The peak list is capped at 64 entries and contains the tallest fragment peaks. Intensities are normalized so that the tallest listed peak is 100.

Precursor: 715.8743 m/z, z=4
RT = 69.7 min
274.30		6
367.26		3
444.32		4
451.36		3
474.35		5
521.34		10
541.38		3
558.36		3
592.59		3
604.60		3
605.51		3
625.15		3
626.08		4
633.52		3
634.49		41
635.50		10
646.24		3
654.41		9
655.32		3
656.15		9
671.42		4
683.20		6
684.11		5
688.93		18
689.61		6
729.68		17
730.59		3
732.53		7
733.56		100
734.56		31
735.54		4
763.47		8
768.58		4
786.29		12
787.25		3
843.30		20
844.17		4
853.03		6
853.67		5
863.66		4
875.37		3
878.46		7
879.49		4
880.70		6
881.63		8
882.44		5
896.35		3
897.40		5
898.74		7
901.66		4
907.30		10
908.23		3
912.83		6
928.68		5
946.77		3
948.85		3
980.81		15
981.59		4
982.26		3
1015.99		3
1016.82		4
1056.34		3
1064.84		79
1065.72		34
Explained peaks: b4 (733.56); y15++ (1064.84); b3 (634.49); b4 13C (734.56); y11++ (843.30); y9++ (729.68); y13++ (980.81); y10++ (786.29); b3 13C (635.50); y12++ (907.30); b2 (521.34); y13+++ (654.41); y8++ (656.15); y6 (763.47); y7 (878.46); y2 (274.30); y4 (474.35); b6 (901.66); y7 13C (879.49)
Peptide call: [iTRAQ8plex]-TDLVPAFQNLM[Oxidation]K[iTRAQ8plex]DC[Carbamidomethyl]EAEVR
Confidence: 99%
Modified residues: an iTRAQ 8-plex tag on the N-terminus, oxidation on M11, an iTRAQ 8-plex tag on K12 and carbamidomethylation on C14; Mass error: -1.4 ppm; Neutral mass: 2859.468 Da; Order not shown by the fragments: T1-D2, P5-A6, C14-E15, A16-E17, V18-R19

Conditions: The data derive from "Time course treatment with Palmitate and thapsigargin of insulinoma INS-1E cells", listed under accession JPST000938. The origin of the sample is Rattus rattus. Proteins digested, iTRAQ 8-plex labelled, pooled, fractionated by liquid chromatography (fractions each run separately), analysed by LC-MS/MS on LTQ Orbitrap Velos. The digesting enzyme was trypsin. Run on LTQ Orbitrap Velos, fragmented with CID. Fragment m/z values are accurate only to about 0.5.